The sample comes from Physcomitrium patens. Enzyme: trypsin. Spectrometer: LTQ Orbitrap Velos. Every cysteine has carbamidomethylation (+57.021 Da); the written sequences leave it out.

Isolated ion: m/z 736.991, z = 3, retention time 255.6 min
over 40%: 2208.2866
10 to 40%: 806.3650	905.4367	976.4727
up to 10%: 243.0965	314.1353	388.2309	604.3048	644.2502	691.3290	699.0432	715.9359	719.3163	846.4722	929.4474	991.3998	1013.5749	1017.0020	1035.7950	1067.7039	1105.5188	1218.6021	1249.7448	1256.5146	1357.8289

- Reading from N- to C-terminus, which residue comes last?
  R, arginine.

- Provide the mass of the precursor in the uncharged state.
  It is 2207.951 Da, since (m/z − 1.00728) × 3 gives that value.

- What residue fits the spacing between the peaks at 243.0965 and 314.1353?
  Between the peaks lies a gap of 71.0388, matching alanine (A), for which the residue mass is 71.0371.

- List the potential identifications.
  (+42.01)-AEASQDMSELEAVDSSEGVGR, 99%

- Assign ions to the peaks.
  y8 at 806.3650, y9 at 905.4367, y10 at 976.4727, y11 at 1105.5188, y7 at 691.3290, y12 at 1218.6021, b6 at 644.2502, y6 at 604.3048, b3 at 314.1353, y4 at 388.2309, b2 at 243.0965

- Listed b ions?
  b2, b3 and b6.

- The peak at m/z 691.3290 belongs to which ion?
  At m/z 691.3290 the ion is y7, which denotes the last 7 residues (SSEGVGR), charge 1+.

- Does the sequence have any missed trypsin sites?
  Zero missed sites.

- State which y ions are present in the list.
  y4, y6, y7, y8, y9, y10, y11 and y12.